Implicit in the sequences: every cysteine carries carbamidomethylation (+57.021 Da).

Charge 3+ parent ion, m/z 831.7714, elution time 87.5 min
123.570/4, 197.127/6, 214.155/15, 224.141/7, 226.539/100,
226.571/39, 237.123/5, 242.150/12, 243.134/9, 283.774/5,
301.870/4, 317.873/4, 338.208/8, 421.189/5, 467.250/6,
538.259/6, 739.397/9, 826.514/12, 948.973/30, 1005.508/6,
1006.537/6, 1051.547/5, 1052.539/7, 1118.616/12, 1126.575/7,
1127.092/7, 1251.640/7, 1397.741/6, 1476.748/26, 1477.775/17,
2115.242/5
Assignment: QLLELPADHPQSLGTLIEFESR
Confidence: 90%
PTMs: none
Theoretical neutral mass: 2492.2911 Da
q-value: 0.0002
Measured neutral mass: 2492.292 Da
Order not fixed by the main ion series: Q1-L2, L3-E4, P6-H9, P10-Q11, S12-L13, G14-E18, F19-R22
Assignments:
123.570/4 unassigned, 197.127/6 unassigned, 214.155/15 a2+, 224.141/7 b2-H2O+, 226.539/100 unassigned,
226.571/39 unassigned, 237.123/5 unassigned, 242.150/12 b2+, 243.134/9 unassigned, 283.774/5 unassigned,
301.870/4 unassigned, 317.873/4 unassigned, 338.208/8 b3-NH3+, 421.189/5 unassigned, 467.250/6 b4-NH3+,
538.259/6 y4+, 739.397/9 unassigned, 826.514/12 unassigned, 948.973/30 y17++, 1005.508/6 y18++,
1006.537/6 unassigned, 1051.547/5 y9+, 1052.539/7 unassigned, 1118.616/12 unassigned, 1126.575/7 y20++,
1127.092/7 unassigned, 1251.640/7 y11+, 1397.741/6 unassigned, 1476.748/26 y13+, 1477.775/17 unassigned,
2115.242/5 unassigned

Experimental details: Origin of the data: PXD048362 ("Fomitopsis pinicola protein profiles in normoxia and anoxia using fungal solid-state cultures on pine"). Organism(s): Fomitopsis pinicola. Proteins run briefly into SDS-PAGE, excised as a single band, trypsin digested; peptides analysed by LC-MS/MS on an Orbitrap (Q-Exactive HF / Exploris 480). Proteolysis was carried out with trypsin. The instrument in this experiment was Orbitrap Exploris 480.